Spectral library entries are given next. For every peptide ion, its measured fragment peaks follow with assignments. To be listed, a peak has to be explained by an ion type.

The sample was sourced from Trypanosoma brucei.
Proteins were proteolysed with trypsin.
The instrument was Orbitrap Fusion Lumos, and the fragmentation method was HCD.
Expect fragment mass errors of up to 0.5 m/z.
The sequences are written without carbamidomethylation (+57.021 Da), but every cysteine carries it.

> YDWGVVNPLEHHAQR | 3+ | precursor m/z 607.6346
157.18 12 y1-H2O
159.18 93 imm. W
175.15 17 y1
251.15 27 a2
256.19 14 y4²⁺
279.20 23 b2
303.21 9 y2
374.29 18 y3
494.48 100 y8²⁺
511.33 35 y4
512.40 10 y4 M+1
522.25 17 b4
551.52 50 y9²⁺
601.07 42 y10²⁺
648.38 36 y5
649.38 15 y5 M+1
650.51 17 y11²⁺
678.87 24 y12²⁺
777.46 27 y6
778.41 13 y6 M+1
829.71 10 y14²⁺
890.53 9 y7
987.58 69 y8
988.55 44 y8 M+1
1101.61 36 y9
1102.59 21 y9 M+1
1200.68 13 y10
1201.68 9 y10 M+1
Estimated confidence: firm, 99%

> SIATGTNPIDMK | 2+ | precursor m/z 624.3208
129.19 10 y1-H2O
147.20 7 y1
173.16 100 a2
183.21 4 b2-H2O
201.16 38 b2
272.22 10 b3
278.20 12 y2
359.21 6 y6²⁺
393.26 11 y3
394.23 4 y3 M+1
585.37 4 y5-H2O
603.40 34 y5
604.42 10 y5 M+1
717.39 8 y6
818.49 3 y7
875.51 16 y8
876.50 7 y8 M+1
976.53 13 y9
977.54 7 y9 M+1
1029.58 6 y10-H2O
1047.60 23 y10
1048.61 12 y10 M+1
Estimated confidence: firm, 99%

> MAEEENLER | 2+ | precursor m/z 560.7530
158.15 23 y1-NH3
175.17 100 y1 or a2
203.15 26 b2
304.20 12 y2 or a3
332.22 12 b3
417.29 8 y3
443.17 8 b4-H2O
495.34 13 y8²⁺
531.32 19 y4
590.33 8 b5
660.39 21 y5
789.44 31 y6
790.41 11 y6 M+1
900.44 9 y7-H2O
918.50 48 y7
919.48 21 y7 M+1
989.53 36 y8
990.54 18 y8 M+1
Estimated confidence: firm, 99%